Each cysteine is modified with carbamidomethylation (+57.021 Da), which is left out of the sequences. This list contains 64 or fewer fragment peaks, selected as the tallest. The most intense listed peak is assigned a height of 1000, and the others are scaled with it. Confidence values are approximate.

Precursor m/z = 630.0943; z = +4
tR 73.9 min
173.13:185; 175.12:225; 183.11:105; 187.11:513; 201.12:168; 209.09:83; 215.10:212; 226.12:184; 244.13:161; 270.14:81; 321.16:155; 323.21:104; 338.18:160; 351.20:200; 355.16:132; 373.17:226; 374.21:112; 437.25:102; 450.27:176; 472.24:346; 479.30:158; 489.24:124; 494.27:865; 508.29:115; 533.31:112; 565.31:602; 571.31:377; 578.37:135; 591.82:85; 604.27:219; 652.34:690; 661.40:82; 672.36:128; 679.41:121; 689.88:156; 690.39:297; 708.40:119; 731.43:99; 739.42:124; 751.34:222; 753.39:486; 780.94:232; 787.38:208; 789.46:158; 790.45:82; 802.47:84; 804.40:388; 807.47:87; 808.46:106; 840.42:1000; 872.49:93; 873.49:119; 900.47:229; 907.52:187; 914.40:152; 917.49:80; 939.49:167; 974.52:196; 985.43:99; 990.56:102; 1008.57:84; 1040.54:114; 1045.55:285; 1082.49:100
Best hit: DKEVVTDIKPGPVVTVSTSAGVYR (firm, 99%)
Mods: none | Theoretical neutral mass: 2516.3486 Da | Bonds covered: 19 of 23 | Protein's organism: Dicentrarchus labrax | Precursor neutral mass: 2516.348 Da | Residues the ladder does not order: D1-K2, K9-G11, P12-V13
Fragment ions:
840.42 → y_8
494.27 → y_4
652.34 → y_6
565.31 → y_5
187.11 → int. VS
753.39 → y_7
571.31 → b_5
472.24 → b_4
780.94 → b_15-H2O^2
900.47 → b_8
373.17 → b_3
175.12 → y_1
787.38 → b_7
351.20 → int. PGPV
173.13 → int. VT-CO
226.12 → b_2-H2O
450.27 → int. PGPVV
201.12 → int. VT
939.49 → y_9
244.13 → b_2
338.18 → y_2
689.88 → b_13^2
321.16 → y_2-NH3
355.16 → b_3-H2O
672.36 → b_6
739.42 → b_14^2
1040.54 → y_10
183.11 → int. VT-H2O
437.25 → y_3
591.82 → b_11^2

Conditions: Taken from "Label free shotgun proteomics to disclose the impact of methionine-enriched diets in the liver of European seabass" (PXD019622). Taxon: Dicentrarchus labrax. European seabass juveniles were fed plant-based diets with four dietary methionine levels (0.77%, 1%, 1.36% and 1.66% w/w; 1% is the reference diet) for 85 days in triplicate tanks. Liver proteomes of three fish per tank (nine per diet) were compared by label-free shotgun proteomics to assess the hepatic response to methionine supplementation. Recorded for this sample: material: liver; time: 85 days of feeding. Enzymatic digestion was performed using trypsin. Data were collected on Q Exactive.